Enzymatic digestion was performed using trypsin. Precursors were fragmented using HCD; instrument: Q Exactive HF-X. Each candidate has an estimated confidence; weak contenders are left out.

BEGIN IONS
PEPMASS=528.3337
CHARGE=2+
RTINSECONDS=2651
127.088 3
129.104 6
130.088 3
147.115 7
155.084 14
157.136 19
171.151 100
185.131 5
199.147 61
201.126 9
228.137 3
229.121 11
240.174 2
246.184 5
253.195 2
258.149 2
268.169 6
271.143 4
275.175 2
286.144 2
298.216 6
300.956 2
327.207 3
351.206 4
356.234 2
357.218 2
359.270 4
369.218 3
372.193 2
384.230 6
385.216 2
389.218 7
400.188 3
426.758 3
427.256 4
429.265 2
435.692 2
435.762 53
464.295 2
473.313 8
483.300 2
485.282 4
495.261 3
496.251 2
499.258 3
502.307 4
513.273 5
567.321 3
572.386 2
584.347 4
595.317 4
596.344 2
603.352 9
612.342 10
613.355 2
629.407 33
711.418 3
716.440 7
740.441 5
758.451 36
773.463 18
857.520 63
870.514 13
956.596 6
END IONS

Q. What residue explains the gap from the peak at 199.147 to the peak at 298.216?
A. The separation is 99.069, consistent with valine (V) at residue mass 99.068.

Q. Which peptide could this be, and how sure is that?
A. VVVEGVNIVK
Confidence: very high

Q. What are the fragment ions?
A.
  129.104 y1-H2O
  130.088 y1-NH3
  147.115 y1
  171.151 a2
  199.147 b2
  201.126 VE-CO internal
  228.137 NI internal
  229.121 VE internal
  246.184 y2
  271.143 GVN internal
  286.144 VEG internal
  298.216 b3
  327.207 VNI internal
  359.270 y3
  384.230 GVNI internal
  385.216 VVEG internal
  400.188 EGVN internal
  429.265 y8^2
  473.313 y4
  572.386 y5
  629.407 y6
  740.441 y7-H2O
  758.451 y7
  857.520 y8
  956.596 y9
Further peaks fit a co-eluting peptide: ALPGLTINQK, 2+, precursor 527.82. Ions: b2 185.131, y2 275.175, y3 389.218, y4 502.307, y5 603.352, y6 716.440, y7 773.463, y8 870.514